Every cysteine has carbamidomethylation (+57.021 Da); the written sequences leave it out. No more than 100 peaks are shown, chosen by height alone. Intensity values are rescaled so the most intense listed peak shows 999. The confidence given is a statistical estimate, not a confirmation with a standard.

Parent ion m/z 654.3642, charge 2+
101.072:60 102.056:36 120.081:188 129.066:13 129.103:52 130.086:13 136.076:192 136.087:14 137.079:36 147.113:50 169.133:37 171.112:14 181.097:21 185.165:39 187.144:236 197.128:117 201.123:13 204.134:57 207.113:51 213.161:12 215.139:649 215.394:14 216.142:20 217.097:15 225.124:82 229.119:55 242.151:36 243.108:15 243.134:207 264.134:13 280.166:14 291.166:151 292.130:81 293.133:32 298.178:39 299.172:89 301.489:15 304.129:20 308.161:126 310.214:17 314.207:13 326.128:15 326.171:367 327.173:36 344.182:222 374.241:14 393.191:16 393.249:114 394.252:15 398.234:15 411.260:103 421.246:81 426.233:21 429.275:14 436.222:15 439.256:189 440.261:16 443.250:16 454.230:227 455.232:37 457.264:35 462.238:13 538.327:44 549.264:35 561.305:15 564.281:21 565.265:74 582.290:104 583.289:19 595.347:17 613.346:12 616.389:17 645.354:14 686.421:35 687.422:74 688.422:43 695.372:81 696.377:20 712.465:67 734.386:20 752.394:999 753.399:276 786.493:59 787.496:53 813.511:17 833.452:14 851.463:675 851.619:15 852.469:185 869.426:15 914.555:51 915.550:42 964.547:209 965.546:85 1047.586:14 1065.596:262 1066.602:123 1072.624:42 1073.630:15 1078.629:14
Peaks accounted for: 752.394: y7, 851.463: y8, 215.139: a2, 326.171: b3-H2O, 753.399: y7 isotope, 1065.596: y10, 454.230: y4, 344.182: b3, 964.547: y9, 243.134: b2, 136.076: Imm-Y, 439.256: b4-H2O, 852.469: y8 isotope, 291.166: y3, 1066.602: y10 isotope, 582.290: y5, 299.172: internal GLQ, 965.546: y9 isotope, 225.124: b2-H2O, 695.372: y6, 292.130: internal QY, 565.265: y5-NH3, 101.072: Imm-Q, 204.134: y2, 129.103: y1-H2O, 147.113: y1, 538.327: b5-H2O, 185.165: internal LV-CO, 455.232: y4 isotope, 327.173: b3-H2O isotope, 242.151: internal LQ, 102.056: a1, 137.079: Imm-Y isotope, 457.264: b4, 293.133: internal QY isotope, 564.281: y5-H2O, 426.233: y8++, 696.377: y6 isotope, 734.386: y7-H2O, 216.142: a2 isotope, 583.289: y5 isotope, 595.347: b6-H2O, 440.261: b4-H2O isotope, 436.222: y4-H2O, 1047.586: y10-H2O, 171.112: internal GL, 833.452: y8-H2O, 645.354: precursor-H2O++, 130.086: y1-NH3, 314.207: internal TLV, 462.238: internal GLQY, 264.134: internal QY-CO, 213.161: internal LV
First choice: ELTLVGLQYSGK - 0.99
Modified residues: none; Theoretical neutral mass: 1306.7133 Da; Share of listed intensity explained: 76%; Precursor neutral mass: 1306.714 Da

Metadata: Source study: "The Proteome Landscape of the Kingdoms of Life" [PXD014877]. Sample conditions: organism: Gallus gallus; fraction: high-pH fraction 7. Digestion of the proteins employed trypsin. Recorded with HCD fragmentation (instrument: Q Exactive).